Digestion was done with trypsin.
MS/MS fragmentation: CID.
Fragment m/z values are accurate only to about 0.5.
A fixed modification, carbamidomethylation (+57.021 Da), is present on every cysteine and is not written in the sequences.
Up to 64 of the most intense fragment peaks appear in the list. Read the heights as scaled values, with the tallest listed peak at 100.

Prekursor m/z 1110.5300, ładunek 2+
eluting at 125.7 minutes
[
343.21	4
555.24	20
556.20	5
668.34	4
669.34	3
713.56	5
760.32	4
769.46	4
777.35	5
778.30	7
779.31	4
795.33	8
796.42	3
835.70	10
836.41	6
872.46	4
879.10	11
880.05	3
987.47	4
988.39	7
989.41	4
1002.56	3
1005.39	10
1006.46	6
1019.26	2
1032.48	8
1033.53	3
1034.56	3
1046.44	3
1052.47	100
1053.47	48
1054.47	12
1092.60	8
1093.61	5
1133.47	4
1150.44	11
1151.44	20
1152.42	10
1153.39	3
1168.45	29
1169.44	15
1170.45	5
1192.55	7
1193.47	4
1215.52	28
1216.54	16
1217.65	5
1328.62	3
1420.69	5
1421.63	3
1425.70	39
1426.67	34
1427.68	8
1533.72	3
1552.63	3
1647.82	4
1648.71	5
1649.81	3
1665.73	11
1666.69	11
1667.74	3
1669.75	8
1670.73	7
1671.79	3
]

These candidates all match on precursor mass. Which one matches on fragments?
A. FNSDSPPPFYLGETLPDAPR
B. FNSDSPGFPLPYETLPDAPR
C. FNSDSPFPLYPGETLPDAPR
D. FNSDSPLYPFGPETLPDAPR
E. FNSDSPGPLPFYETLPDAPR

Answer: C

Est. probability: 99%
Annotation: y3 at 343.21, y5 at 555.24, y5 13C at 556.20, y6 at 668.34, y7 at 769.46, b7-18 at 777.35, b7-17 at 778.30, b7-17 13C at 779.31, b7 at 795.33, b7 13C at 796.42, y15^2 at 835.70, y16^2 at 879.10, b9-18 at 987.47, b9-17 at 988.39, b9-17 13C at 989.41, b9 at 1005.39, b9 13C at 1006.46, y10 at 1052.47, y10 13C at 1053.47, b10-18 at 1150.44, b10-17 at 1151.44, b10-17 13C at 1152.42, b10 at 1168.45, b10 13C at 1169.44, y11 at 1215.52, y11 13C at 1216.54, y12 at 1328.62, y13 at 1425.70, y13 13C at 1426.67, b14 at 1552.63, b15-18 at 1647.82, b15-17 at 1648.71, b15-17 13C at 1649.81, b15 at 1665.73, b15 13C at 1666.69, y15 at 1669.75, y15 13C at 1670.73